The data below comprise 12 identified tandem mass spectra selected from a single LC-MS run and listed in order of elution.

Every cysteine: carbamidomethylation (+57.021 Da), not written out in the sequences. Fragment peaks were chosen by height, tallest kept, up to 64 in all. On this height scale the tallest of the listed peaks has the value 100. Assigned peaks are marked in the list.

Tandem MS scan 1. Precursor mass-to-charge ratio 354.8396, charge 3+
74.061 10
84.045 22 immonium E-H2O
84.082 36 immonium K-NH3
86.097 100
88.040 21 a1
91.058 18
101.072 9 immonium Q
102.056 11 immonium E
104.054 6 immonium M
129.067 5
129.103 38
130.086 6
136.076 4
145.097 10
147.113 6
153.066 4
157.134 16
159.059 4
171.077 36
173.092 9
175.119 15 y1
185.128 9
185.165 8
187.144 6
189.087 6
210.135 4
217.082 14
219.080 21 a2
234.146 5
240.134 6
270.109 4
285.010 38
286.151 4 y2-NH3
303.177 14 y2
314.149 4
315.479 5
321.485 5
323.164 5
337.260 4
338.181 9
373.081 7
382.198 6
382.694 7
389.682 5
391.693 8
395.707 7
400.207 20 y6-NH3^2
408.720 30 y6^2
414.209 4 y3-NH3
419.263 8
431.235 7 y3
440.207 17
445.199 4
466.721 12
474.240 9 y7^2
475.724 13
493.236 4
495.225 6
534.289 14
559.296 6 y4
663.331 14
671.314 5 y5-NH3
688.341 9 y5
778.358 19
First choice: DMKEQQQR (firm, 99%)
Calculated mass: 1061.4924 Da
Error: +4.3 ppm
Protein: RNA polymerase-associated protein RTF1 (RTF1, P53064)
Protein positions: 129-136
Order taken from the database: none

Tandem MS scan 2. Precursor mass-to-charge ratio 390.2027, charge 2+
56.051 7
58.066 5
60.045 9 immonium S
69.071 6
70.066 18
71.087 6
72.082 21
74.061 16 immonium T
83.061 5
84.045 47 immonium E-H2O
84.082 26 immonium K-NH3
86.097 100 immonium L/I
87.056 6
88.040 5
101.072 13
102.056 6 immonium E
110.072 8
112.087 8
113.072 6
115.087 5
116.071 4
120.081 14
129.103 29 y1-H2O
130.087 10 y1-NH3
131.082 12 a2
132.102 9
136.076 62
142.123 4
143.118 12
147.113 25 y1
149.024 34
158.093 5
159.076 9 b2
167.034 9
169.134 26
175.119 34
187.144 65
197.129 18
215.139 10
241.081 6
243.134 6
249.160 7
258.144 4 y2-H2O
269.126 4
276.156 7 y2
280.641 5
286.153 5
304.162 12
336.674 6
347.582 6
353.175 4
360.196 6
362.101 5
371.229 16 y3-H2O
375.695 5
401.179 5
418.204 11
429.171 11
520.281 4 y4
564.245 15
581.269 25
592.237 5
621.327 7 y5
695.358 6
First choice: ASTMLEK (good, 85%); or none of these (speculative, 15%)
Calculated mass: 778.3895 Da
Error: +1.7 ppm
Protein: Eukaryotic translation initiation factor 5B (FUN12, P39730)
Protein positions: 795-801
Order taken from the database: A1-S2, M4-L5

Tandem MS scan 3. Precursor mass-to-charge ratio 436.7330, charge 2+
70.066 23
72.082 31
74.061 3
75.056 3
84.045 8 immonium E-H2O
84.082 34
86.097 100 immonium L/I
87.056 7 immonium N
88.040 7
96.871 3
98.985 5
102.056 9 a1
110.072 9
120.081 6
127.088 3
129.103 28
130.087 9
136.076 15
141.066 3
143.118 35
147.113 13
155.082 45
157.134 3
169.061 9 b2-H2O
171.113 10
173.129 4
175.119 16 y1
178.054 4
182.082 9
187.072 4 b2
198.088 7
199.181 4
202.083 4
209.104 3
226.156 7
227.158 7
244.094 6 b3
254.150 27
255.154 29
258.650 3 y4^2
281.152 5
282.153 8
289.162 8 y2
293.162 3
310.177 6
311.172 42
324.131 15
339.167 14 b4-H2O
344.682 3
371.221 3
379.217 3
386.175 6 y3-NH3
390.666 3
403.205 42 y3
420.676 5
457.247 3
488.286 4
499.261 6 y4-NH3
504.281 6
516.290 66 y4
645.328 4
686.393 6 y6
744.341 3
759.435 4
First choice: EGGILNNR (firm, 99%)
Calculated mass: 871.4512 Da
Error: +0.3 ppm
Protein: Serine/threonine-protein kinase KSP1 (KSP1, P38691)
Protein positions: 10-17
Order taken from the database: E1-G2

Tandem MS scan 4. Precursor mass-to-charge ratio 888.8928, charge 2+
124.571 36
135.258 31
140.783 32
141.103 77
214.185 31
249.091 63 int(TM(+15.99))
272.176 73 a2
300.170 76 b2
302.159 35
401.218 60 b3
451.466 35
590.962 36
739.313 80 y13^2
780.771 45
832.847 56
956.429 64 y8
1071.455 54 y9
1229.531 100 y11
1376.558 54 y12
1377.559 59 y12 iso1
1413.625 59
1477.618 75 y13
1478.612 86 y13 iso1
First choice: IWTM(+15.99)GTDSSTEQNYK (good, 90%)
Calculated mass: 1775.7672 Da
Error: +2.1 ppm
Protein: U3 small nucleolar RNA-associated protein 4 (UTP4, Q06679)
Protein positions: 401-415
Order taken from the database: I1-W2, G5-T6, S8-K15

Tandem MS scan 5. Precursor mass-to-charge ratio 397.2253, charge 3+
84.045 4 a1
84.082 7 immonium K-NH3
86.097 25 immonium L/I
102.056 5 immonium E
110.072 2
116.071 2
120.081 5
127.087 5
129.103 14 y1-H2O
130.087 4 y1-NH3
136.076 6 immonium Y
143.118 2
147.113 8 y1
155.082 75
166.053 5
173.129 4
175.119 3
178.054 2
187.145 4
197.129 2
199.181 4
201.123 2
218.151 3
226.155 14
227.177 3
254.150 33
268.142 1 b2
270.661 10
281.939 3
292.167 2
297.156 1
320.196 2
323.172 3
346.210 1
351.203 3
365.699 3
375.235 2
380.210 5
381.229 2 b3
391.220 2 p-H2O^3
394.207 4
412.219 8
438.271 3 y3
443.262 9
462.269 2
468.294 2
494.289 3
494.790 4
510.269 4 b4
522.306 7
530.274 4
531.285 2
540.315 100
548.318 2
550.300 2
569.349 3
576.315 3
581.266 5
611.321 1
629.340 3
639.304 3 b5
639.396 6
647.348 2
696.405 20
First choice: (-17.03)-QRIEEIYKK (good, 90%)
Calculated mass: 1188.6503 Da
Error: +3.2 ppm
Protein: Antiviral helicase SKI2 (SKI2, P35207)
Protein positions: 1176-1184
Order taken from the database: Q1-R2, Y7-K8

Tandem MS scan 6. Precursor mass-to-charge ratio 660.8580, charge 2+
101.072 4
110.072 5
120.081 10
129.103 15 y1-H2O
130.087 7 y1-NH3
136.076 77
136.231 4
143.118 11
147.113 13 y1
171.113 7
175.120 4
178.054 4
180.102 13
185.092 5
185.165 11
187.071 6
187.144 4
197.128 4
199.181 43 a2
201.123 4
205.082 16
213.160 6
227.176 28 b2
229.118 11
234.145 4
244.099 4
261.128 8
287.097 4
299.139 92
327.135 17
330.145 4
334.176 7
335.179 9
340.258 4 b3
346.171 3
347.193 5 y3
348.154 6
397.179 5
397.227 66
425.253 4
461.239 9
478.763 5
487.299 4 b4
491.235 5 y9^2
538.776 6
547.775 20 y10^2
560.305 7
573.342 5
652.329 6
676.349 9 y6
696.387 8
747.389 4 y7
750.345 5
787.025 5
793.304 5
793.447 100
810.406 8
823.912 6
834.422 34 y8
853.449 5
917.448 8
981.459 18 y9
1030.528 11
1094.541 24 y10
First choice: IIIM(+15.99)SATLDAEK (firm, 99%)
Calculated mass: 1319.7007 Da
Error: +0.6 ppm
Protein: Pre-mRNA-splicing factor ATP-dependent RNA helicase PRP43 (PRP43, P53131)
Protein positions: 243-254
Order taken from the database: T7-D9, A10-E11

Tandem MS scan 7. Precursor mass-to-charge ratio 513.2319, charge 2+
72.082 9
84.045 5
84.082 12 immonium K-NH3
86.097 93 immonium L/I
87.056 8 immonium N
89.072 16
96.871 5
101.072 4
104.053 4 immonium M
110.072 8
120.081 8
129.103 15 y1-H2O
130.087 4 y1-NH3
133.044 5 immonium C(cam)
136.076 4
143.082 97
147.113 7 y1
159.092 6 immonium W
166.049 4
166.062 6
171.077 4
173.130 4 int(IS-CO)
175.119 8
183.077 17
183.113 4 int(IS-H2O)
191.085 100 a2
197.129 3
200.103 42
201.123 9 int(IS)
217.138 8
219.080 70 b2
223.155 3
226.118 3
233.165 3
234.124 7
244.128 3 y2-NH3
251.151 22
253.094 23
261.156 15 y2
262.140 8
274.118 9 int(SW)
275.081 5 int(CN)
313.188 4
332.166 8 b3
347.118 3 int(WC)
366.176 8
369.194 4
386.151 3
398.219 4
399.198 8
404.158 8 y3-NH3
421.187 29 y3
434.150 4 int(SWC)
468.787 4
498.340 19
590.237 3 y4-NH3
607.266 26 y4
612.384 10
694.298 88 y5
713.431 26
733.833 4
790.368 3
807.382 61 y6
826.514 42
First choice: SMISWCNK (firm, 99%)
Calculated mass: 1024.4470 Da
Error: +2.2 ppm
Protein: Enhancer of mRNA-decapping protein 3 (EDC3, P39998)
Protein positions: 448-455
Order taken from the database: S1-M2

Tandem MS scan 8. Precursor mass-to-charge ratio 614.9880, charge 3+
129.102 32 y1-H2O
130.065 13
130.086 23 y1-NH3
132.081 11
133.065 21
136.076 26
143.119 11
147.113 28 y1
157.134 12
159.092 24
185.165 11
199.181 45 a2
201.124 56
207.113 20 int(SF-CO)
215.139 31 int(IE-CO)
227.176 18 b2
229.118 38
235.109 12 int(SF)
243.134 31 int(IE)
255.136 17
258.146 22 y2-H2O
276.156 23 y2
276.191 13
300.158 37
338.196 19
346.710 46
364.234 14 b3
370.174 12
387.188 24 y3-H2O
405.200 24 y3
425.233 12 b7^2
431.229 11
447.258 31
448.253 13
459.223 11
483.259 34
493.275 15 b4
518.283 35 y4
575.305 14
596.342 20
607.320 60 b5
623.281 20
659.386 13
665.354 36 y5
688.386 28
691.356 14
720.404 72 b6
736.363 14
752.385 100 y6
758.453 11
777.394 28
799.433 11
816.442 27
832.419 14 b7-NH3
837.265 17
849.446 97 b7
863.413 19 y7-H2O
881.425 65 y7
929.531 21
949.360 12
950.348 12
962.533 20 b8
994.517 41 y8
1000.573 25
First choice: LIHENIELESFIEEK (firm, 99%)
Calculated mass: 1841.9411 Da
Error: +0.6 ppm
Protein: Eisosome protein SEG1 (SEG1, Q04279)
Protein positions: 330-344
Order taken from the database: none

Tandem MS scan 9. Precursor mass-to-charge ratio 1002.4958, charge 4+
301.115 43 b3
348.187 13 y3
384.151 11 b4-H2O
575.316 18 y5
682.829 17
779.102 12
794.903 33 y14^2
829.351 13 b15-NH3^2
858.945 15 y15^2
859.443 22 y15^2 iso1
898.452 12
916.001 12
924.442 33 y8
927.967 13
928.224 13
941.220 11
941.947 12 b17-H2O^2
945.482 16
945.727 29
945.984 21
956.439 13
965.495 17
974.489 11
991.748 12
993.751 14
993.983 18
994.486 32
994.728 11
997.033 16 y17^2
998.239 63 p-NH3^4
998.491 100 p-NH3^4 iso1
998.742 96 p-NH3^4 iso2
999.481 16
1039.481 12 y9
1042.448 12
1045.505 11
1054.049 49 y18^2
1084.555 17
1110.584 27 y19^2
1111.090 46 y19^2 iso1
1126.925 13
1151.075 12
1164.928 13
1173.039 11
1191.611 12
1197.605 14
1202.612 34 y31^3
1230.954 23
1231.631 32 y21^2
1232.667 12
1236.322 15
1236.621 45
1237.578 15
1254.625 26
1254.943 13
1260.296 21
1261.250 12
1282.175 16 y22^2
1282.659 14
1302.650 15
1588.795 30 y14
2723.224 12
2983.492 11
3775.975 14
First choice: NDATNNQELDKNSTELLNYLKPKPLNDGYENISNK (good, 90%)
Calculated mass: 4005.9556 Da
Error: -0.4 ppm
Protein: m7GpppN-mRNA hydrolase (DCP2, P53550)
Protein positions: 857-891
Order taken from the database: N1-A3, N5-S13, E15-L16, Y19-L20, P22-N26, G28-E30, N31-I32, S33-K35

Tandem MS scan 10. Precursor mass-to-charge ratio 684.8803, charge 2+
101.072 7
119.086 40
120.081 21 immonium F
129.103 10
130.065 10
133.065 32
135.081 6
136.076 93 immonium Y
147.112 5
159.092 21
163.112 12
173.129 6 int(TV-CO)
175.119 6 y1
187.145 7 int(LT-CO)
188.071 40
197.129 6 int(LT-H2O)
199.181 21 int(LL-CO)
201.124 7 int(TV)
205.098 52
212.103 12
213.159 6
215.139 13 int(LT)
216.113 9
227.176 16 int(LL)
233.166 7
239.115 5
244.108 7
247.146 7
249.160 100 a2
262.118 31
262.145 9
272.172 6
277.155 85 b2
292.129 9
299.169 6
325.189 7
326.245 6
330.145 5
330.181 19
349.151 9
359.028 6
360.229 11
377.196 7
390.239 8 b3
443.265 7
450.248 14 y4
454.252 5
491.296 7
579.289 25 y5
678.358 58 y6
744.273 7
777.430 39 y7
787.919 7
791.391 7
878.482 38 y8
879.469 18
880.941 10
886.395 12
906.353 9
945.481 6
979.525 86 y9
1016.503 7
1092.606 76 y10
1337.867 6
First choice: YLLTTVVEFAGR (firm, 99%)
Calculated mass: 1367.7449 Da
Error: +0.8 ppm
Protein: Clustered mitochondria protein 1 (CLU1, Q03690)
Protein positions: 473-484
Order taken from the database: Y1-L2, F9-G11

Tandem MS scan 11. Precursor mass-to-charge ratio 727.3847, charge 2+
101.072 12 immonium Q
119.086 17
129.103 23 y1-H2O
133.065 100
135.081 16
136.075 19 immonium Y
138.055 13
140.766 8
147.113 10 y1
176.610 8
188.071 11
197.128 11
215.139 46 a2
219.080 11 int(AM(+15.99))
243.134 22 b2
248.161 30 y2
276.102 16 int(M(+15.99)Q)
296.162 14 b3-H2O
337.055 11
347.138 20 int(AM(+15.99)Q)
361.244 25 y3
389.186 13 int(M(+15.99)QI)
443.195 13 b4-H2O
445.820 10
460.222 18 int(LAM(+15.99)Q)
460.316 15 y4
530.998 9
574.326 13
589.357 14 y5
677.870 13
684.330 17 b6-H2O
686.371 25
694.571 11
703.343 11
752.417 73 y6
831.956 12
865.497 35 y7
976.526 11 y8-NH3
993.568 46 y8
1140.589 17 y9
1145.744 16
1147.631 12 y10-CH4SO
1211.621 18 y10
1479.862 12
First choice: ELAM(+15.99)QIYEVLTK (firm, 99%)
Calculated mass: 1452.7534 Da
Error: +1.0 ppm
Protein: ATP-dependent RNA helicase HCA4 (HCA4, P20448)
Protein positions: 124-135
Order taken from the database: E1-L2

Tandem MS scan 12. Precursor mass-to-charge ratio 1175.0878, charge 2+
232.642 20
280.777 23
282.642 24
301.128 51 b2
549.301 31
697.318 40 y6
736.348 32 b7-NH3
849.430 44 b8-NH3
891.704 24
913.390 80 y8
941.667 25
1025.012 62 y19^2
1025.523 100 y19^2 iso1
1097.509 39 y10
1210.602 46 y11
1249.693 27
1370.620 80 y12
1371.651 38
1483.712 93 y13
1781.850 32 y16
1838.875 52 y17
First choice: WNPLGNAILCLAITDFDSSNK (good, 90%)
Calculated mass: 2348.1471 Da
Error: +5.9 ppm
Protein: Eukaryotic translation initiation factor 2A (YGR054W, P53235)
Protein positions: 240-260
Order taken from the database: W1-N2, P3-L4, N6-I8, A12-I13, T14-D15, F16-K21

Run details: In terms of species, the sample is from Saccharomyces cerevisiae. The study asks how nucleocytoplasmic shuttling of the yeast mRNA decay factor Xrn1, imported by the karyopherin Kap120 through two nuclear localization sequences, controls mRNA synthesis and decay. Proteomics runs profile the interactome of FLAG-tagged Xrn1 purified from yeast. Sample details: treatment: anti-FLAG pull-down (bait Xrn1-FLAG); extract: SDS-PAGE in-gel tryptic digest. Enzymatic digestion was performed using trypsin. MS2 spectra: HCD, acquired on Q Exactive.